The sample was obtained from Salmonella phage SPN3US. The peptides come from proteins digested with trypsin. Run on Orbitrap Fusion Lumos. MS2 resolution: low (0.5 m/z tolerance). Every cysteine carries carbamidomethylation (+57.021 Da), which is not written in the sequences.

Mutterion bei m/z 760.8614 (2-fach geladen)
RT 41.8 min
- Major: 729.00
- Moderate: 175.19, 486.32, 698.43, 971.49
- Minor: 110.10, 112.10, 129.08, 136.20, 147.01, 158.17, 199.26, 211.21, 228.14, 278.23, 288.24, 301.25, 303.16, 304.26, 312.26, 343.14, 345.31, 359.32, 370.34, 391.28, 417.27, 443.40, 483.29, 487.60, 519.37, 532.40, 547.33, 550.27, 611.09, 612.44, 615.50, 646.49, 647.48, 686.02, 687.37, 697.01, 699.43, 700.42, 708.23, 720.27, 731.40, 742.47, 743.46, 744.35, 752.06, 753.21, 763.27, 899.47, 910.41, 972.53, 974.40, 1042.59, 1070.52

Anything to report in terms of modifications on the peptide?
Modified: yes (oxidation on M10).

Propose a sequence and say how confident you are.
LNYRPDPDVM(ox)ER
Confidence: 0.99

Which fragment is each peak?
y1: 175.19
b2: 228.14
b8^2: 486.32
b4: 547.33
y4: 550.27
y6-H2O: 744.35
precursor-H2O^2: 752.06
b8: 971.49
b8 M+1: 972.53
y8: 974.40
a9: 1042.59

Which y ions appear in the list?
y1, y4 and y8.

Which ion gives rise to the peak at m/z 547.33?
The ion observed at m/z 547.33 is b4. It represents the first 4 residues (LNYR), charge 1+.